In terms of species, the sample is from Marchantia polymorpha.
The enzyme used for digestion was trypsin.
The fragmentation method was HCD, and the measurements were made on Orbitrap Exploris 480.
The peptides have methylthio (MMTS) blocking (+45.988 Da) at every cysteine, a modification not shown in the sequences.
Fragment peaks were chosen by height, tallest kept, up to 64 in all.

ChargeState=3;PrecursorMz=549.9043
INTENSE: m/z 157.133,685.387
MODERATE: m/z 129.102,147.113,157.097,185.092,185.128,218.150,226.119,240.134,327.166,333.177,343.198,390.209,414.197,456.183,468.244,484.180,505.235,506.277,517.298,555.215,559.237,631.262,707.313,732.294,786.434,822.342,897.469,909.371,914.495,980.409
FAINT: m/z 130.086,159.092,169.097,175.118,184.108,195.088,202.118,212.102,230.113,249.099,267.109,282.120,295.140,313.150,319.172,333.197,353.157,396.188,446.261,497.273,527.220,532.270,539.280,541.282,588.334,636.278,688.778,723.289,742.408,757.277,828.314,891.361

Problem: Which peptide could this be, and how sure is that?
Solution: ALSDSGHASDAMDASGR, confident

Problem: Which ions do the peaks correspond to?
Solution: a2 (157.133), y1 (175.118), b2 (185.128), int(SGH) (282.120), y3 (319.172), int(SGHA) (353.157), y4 (390.209), y5 (505.235), y11(2+) (559.237), y13(2+) (631.262), y6 (636.278), y14(2+) (688.778), y7 (707.313), y15-H2O(2+) (723.289), y15(2+) (732.294), y8 (822.342), y9-H2O (891.361), y9 (909.371), y10 (980.409)
Likely co-fragmented peptide: SPQTPAAIDAK (2+, m/z 549.79): y1 (147.113), b2 (185.092), y2 (218.150), b3 (313.150), y3 (333.177), b4 (414.197), y4 (446.261), y5 (517.298), y6 (588.334), y7 (685.387), y8 (786.434), y9 (914.495)